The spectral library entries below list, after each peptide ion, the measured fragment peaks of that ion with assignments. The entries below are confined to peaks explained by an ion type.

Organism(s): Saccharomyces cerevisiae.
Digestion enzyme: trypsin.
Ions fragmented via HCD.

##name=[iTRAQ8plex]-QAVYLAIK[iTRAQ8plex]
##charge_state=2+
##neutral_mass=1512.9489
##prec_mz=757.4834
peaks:
136.075 | 25 immonium Y
305.214 | 48 whole tag
334.176 | 8 internal AVY
348.191 | 4 internal YLA
376.223 | 7 internal VYL
405.278 | 27 a1
433.272 | 93 b1
447.259 | 8 internal AVYL
451.320 | 96 y1
476.315 | 16 a2
504.310 | 100 b2
564.404 | 35 y2
575.383 | 27 a3
603.378 | 89 b3
635.441 | 36 y3
738.448 | 14 a4
748.523 | 18 y4
766.441 | 76 b4
851.528 | 5 a5
879.525 | 46 b5
911.587 | 12 y5
950.561 | 35 b6
Chance of being right: 0.99

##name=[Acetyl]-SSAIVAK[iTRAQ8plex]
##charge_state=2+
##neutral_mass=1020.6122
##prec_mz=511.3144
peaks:
130.050 | 3 b1
131.082 | 4 internal SA-CO
141.066 | 2 internal SA-H2O
157.134 | 4 internal AI-CO
159.076 | 2 internal SA
185.128 | 2 internal AI
185.165 | 6 internal IV-CO
199.072 | 62 b2-H2O
213.160 | 2 internal IV
217.082 | 15 b2
260.124 | 10 a3
270.109 | 100 b3-H2O
272.161 | 2 internal SAI
288.119 | 73 b3
305.214 | 7 whole tag
373.208 | 2 a4
401.203 | 9 b4
451.320 | 35 y1
505.331 | 1 y2-NH3
522.357 | 50 y2
621.426 | 28 y3
734.510 | 3 y4
Chance of being right: 0.99

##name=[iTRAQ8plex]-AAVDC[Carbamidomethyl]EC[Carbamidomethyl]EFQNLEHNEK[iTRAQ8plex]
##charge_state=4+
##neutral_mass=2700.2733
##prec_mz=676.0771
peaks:
215.102 | 3 internal VD
243.109 | 6 internal QN
252.109 | 6 internal HN
262.085 | 9 internal C[Carbamidomethyl]E-CO
272.070 | 6 internal C[Carbamidomethyl]E-H2O
276.065 | 7 internal DC[Carbamidomethyl]
276.134 | 9 internal FQ
290.080 | 19 internal C[Carbamidomethyl]E
305.214 | 14 whole tag
348.256 | 7 a1
376.251 | 50 b1
390.177 | 4 internal FQN
416.236 | 8 y4²⁺
419.294 | 6 a2
437.148 | 6 internal C[Carbamidomethyl]EF
447.288 | 100 b2
451.320 | 32 y1
471.752 | 3 y5-H2O²⁺
518.362 | 10 a3
546.357 | 47 b3
562.350 | 4 y2-H2O
580.362 | 12 y2
594.319 | 3 y7²⁺
649.839 | 4 y8-NH3²⁺
661.384 | 56 b4
694.405 | 21 y3
793.418 | 5 a5
821.414 | 10 b5
831.463 | 13 y4
922.467 | 5 a6
950.457 | 7 b6
960.507 | 7 y5
Chance of being right: 0.99